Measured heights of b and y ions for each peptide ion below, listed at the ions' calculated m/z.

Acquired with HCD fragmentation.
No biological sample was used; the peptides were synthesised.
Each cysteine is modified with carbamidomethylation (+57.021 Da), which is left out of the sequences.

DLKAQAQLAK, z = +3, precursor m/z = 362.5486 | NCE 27
147.113: 100 (y1)
218.150: 46 (y2)
229.118: 16 (b2)
230.150: 10 (y4 2+)
265.668: 7 (y5 2+)
278.658: 8 (b5 2+)
314.177: 9 (b6 2+)
331.234: 53 (y3)
357.213: 12 (b3)
428.250: 9 (b4)
429.264: 66 (y8 2+)
459.293: 18 (y4)
530.330: 34 (y5)
556.309: 21 (b5)
627.346: 14 (b6)
658.388: 8 (y6)
729.425: 24 (y7)

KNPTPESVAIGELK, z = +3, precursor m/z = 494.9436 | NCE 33
147.113: 16 (y1)
221.126: 3 (b4 2+)
243.145: 4 (b2)
260.197: 33 (y2)
269.653: 2 (b5 2+)
280.176: 5 (y5 2+)
315.695: 1 (y6 2+)
334.174: 4 (b6 2+)
340.198: 2 (b3)
365.229: 2 (y7 2+)
377.690: 7 (b7 2+)
389.239: 4 (y3)
427.224: 2 (b8 2+)
441.246: 37 (b4)
446.261: 66 (y4)
462.743: 2 (b9 2+)
521.793: 3 (y10 2+)
538.298: 3 (b5)
559.345: 52 (y5)
630.382: 100 (y6)
667.341: 23 (b6)
729.451: 16 (y7)
754.373: 36 (b7)
816.483: 19 (y8)
853.441: 11 (b8)
924.479: 9 (b9)
945.525: 2 (y9)

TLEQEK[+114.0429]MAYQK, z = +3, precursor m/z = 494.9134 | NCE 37
147.113: 68 (y1)
215.139: 100 (b2)
275.171: 33 (y2)
344.182: 6 (b3)
438.235: 50 (y3)
472.240: 6 (b4)
509.272: 74 (y4)
601.283: 7 (b5)
640.312: 73 (y5)
882.450: 14 (y6)
1011.493: 15 (y7)

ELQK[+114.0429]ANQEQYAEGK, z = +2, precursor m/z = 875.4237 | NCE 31
147.113: 9 (y1)
204.134: 61 (y2)
243.134: 7 (b2)
333.177: 36 (y3)
371.193: 17 (b3)
404.214: 54 (y4)
567.277: 43 (y5)
613.330: 10 (b4)
684.367: 11 (b5)
690.331: 25 (y11 2+)
695.336: 25 (y6)
754.360: 16 (y12 2+)
798.410: 3 (b6)
802.371: 2 (b13 2+)
810.902: 7 (y13 2+)
824.378: 32 (y7)
926.469: 4 (b7)
952.437: 23 (y8)
1055.512: 5 (b8)
1066.480: 70 (y9)
1137.517: 100 (y10)
1183.570: 4 (b9)
1346.634: 3 (b10)
1379.655: 30 (y11)
1417.671: 2 (b11)
1507.714: 2 (y12)
1546.713: 2 (b12)

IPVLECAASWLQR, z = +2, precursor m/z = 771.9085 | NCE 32
175.119: 15 (y1)
211.144: 56 (b2)
303.178: 9 (y2)
310.213: 69 (b3)
416.262: 11 (y3)
423.297: 14 (b4)
496.243: 3 (y8 2+)
552.339: 10 (b5)
560.764: 1 (y9 2+)
602.341: 13 (y4)
617.306: 4 (y10 2+)
689.373: 30 (y5)
712.370: 3 (b6)
715.366: 51 (y12 2+)
760.410: 38 (y6)
783.407: 3 (b7)
831.447: 37 (y7)
854.444: 2 (b8)
991.478: 81 (y8)
1120.520: 95 (y9)
1127.555: 1 (b10)
1233.604: 100 (y10)
1332.673: 41 (y11)
1429.726: 12 (y12)

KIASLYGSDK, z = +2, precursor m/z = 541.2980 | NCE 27
147.113: 11 (y1)
242.186: 13 (b2)
262.140: 5 (y2)
313.223: 5 (b3)
349.172: 4 (y3)
400.255: 1 (b4)
406.193: 12 (y4)
513.340: 5 (b5)
569.257: 15 (y5)
676.403: 4 (b6)
682.341: 7 (y6)
733.424: 1 (b7)
769.373: 21 (y7)
820.456: 3 (b8)
840.410: 100 (y8)
935.483: 11 (b9)
953.494: 51 (y9)

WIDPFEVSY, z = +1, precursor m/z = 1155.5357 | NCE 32
182.081: 9 (y1)
269.113: 45 (y2)
300.171: 24 (b2)
368.182: 8 (y3)
415.198: 100 (b3)
497.224: 10 (y4)
512.250: 15 (b4)
644.293: 4 (y5)
659.319: 45 (b5)
741.345: 48 (y6)
788.361: 54 (b6)
856.372: 3 (y7)
887.430: 29 (b7)
974.462: 5 (b8)